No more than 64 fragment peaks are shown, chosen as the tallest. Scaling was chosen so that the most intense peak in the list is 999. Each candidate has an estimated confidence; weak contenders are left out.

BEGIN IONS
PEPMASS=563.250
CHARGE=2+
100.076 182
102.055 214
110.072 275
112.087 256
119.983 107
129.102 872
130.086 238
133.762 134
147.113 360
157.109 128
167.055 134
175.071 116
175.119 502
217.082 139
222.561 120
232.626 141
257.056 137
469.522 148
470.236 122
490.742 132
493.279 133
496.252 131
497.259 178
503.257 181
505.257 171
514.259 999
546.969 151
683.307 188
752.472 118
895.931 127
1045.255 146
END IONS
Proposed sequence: unidentified

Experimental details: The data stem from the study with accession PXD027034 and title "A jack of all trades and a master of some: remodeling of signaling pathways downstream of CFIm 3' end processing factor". The sample under study is from Homo sapiens. Conditions of this sample: material: cultured cells (cell line). These spectra were measured on Q Exactive HF.